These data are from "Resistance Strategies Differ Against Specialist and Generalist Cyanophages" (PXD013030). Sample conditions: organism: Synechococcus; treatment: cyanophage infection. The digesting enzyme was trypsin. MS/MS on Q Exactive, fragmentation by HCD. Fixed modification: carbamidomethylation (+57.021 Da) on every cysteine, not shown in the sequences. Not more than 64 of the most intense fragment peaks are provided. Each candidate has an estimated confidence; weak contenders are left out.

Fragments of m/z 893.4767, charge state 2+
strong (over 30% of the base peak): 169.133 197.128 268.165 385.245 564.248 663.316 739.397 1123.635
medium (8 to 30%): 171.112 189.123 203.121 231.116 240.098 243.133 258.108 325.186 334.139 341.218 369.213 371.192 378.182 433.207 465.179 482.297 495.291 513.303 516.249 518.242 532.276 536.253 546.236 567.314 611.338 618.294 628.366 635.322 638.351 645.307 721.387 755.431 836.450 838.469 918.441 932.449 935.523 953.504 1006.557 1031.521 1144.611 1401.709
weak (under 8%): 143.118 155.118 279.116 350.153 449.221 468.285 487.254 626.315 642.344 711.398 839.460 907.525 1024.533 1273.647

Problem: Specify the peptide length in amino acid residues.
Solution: It contains 17 residues.

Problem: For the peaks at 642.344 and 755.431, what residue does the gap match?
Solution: The residue matching the gap of 113.087 is leucine or isoleucine (L/I), residue mass 113.084.

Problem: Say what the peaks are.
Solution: 171.112 is y2-H2O, 189.123 is y2, 203.121 is a2, 231.116 is b2, 268.165 is internal PVA, 325.186 is internal QPV, 334.139 is internal FAD, 350.153 is internal MFA, 369.213 is internal PTGI, 371.192 is internal IEQ, 378.182 is b3, 385.245 is y4, 433.207 is internal FADV, 449.221 is b4, 465.179 is internal MFAD, 482.297 is internal PTGII, 513.303 is y5, 536.253 is a5, 546.236 is b5-H2O, 564.248 is b5, 611.338 is internal PTGIIE, 635.322 is a6, 642.344 is y6, 645.307 is b6-H2O, 663.316 is b6, 755.431 is y7, 907.525 is y9-H2O, 918.441 is b9, 1031.521 is b10, 1123.635 is y11, 1144.611 is b11, 1273.647 is b12, 1401.709 is b13

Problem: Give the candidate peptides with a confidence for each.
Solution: VMFADVPTGIIEQPVAV (0.99)

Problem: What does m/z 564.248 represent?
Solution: m/z 564.248 represents b5, namely the first 5 residues (VMFAD), charge 1+.

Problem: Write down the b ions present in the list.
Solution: b2, b3, b4, b5, b6, b9, b10, b11, b12 and b13.